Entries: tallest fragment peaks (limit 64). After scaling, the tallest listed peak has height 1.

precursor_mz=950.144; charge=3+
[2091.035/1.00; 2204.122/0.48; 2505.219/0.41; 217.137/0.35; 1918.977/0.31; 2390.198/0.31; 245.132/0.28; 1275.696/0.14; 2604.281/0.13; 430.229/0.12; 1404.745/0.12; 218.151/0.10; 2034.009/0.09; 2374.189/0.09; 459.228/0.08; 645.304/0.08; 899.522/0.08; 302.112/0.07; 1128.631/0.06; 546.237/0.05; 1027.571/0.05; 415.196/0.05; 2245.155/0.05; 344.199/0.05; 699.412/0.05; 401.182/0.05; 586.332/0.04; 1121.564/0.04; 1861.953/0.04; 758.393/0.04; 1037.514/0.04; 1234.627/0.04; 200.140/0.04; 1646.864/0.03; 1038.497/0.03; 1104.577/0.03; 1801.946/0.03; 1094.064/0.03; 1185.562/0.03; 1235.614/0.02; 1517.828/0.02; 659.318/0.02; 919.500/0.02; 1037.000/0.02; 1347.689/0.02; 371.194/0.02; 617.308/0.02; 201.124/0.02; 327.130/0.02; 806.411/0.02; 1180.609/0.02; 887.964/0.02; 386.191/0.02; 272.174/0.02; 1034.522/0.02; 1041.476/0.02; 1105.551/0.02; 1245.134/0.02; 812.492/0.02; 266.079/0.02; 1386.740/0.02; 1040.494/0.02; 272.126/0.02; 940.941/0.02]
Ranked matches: {"MLVDWLGDGSQELEFTQSILRPDAK": 0.99}
Modified residues: none; Calculated monoisotopic mass: 2847.4113 Da; Share of listed intensity explained: 87%; Backbone bonds with an ion: 21 of 24; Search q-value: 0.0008; Source protein: Protein farnesyltransferase/geranylgeranyltransferase type-1 subunit alpha (NEMVEDRAFT_v1g158576, A7RH36); Protein's organism: Nematostella vectensis; Neutral mass: 2847.410 Da
What each peak is: y2 +AK at 218.15, y4 +PD at 430.23, y5 +R at 586.33, y6 +L at 699.41, y7 +I at 812.49, y8 +S at 899.52, y9 +Q at 1027.57, y10 +T at 1128.63, y11 +F at 1275.70, y12 +E at 1404.75, y13 +L at 1517.83, y14 +E at 1646.86, y15^2+ +Q at 887.96, y16 +S at 1861.95, y17 +G at 1918.98, y18 +D at 2034.01, y19 +G at 2091.04, y20 +L at 2204.12, y21 +W at 2390.20, y22 +D at 2505.22, y23 +V at 2604.28, b2 +ML at 245.13, b3 +V at 344.20, b4 +D at 459.23, b5 +W at 645.30, b6 +L at 758.39, y2-H2O at 200.14, y2-NH3 at 201.12, y12-H2O at 1386.74, y19-H2O^2+ at 1037.00, y19-NH3^2+ at 1037.51, y20-NH3^2+ at 1094.06, a2 at 217.14, a5 at 617.31, internal-DW at 302.11, internal-QEL at 371.19, internal-VDW at 401.18, internal-DWL at 415.20

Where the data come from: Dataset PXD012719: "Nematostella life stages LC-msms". The specimen is from Nematostella vectensis. Digested with trypsin. Acquisition was done on Q Exactive. Multiply charged fragments may be listed at their singly charged m/z, since the data were charge-deconvoluted.